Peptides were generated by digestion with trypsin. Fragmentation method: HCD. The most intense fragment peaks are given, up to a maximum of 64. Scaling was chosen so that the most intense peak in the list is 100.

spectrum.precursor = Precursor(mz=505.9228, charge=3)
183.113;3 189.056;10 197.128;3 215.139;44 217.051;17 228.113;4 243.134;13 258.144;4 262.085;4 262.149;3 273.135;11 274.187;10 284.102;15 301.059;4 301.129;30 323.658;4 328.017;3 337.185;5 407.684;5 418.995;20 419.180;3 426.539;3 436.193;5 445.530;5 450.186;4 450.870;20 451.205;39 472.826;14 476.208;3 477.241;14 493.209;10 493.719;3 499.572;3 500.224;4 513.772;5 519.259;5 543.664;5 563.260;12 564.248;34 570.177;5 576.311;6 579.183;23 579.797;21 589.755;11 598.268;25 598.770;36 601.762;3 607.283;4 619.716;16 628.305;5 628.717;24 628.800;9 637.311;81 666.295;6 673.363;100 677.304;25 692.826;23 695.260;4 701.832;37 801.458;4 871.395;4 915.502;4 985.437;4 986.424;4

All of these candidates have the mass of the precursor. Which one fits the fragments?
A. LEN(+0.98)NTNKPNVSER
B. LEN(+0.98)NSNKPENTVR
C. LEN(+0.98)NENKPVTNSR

Option C, LEN(+0.98)NENKPVTNSR.

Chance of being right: 0.95
Ions assigned:
PV internal 197.128
a2 215.139
b2 243.134
y2 262.149
y6 2+ 337.185
y4 477.241
y9-H2O 2+ 513.772
y5 576.311
y10 2+ 579.797
y11-H2O 2+ 628.305
y11-NH3 2+ 628.800
y11 2+ 637.311
y6 673.363
y12-H2O 2+ 692.826
y12 2+ 701.832
y7 801.458
y8 915.502